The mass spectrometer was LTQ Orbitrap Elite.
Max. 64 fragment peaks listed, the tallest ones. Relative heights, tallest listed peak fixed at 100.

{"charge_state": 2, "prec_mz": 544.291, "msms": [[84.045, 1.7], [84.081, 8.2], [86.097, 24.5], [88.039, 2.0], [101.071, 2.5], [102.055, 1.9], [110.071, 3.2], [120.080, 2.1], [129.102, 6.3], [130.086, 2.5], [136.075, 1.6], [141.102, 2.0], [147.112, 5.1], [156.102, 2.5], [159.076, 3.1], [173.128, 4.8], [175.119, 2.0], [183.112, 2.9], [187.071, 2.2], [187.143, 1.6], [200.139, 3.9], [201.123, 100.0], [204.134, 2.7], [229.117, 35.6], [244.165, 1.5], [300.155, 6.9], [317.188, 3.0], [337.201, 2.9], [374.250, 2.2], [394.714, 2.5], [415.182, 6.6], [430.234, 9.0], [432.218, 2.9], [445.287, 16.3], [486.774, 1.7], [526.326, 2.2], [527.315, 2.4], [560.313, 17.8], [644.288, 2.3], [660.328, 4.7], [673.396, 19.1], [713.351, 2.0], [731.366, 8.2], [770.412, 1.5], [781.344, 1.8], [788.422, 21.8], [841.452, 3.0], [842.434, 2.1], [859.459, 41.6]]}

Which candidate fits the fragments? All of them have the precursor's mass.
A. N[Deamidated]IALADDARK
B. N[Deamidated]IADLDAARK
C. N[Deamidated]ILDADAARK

B, that is, N[Deamidated]IADLDAARK. Tally of matched b and y ions: 9 for A, 14 for B and 8 for C.

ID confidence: firm
Matched peaks:
immonium K-NH3	84.08
immonium L/I	86.10
a1	88.04
y1-H2O	129.10
y1-NH3	130.09
y1	147.11
int(AD-CO)	159.08
int(AD)	187.07
a2	201.12
b2	229.12
b3	300.16
y6 2+	337.20
y3	374.25
y7 2+	394.71
b4	415.18
y8 2+	430.23
y4	445.29
y9 2+	486.77
y5	560.31
y6	673.40
y7-H2O	770.41
y7	788.42
y8-H2O	841.45
y8-NH3	842.43
y8	859.46